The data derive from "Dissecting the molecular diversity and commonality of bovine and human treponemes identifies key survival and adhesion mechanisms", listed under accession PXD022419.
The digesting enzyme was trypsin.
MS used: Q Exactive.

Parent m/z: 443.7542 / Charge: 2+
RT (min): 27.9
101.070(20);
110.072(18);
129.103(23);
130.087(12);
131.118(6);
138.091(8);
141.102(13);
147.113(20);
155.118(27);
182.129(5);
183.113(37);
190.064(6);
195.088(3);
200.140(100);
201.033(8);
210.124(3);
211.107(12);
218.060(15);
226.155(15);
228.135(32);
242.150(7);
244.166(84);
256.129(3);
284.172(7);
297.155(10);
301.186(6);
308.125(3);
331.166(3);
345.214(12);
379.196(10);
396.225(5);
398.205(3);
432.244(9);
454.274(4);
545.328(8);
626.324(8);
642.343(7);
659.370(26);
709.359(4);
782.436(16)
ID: NLNLSTPK (very strong, 99%)
Mods: none | Error: +2.1 ppm | Matched intensity: 59% | Bonds covered: 6 of 7 | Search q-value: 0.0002 | Protein match: Pyruvate ferredoxin/flavodoxin oxidoreductase (TPE_0803, S6A867) | Residues: 798-805 | Measured neutral mass: 885.494 Da | Order not shown by the fragments: N1-L2
Labelled peaks: y1-H2O 129.103 | y1-NH3 130.087 | y1 147.113 | a2 200.140 | b2-H2O 210.124 | b2-NH3 211.107 | y2-H2O 226.155 | b2 228.135 | y2 244.166 | y3 345.214 | y4 432.244 | y5 545.328 | y6-NH3 642.343 | y6 659.370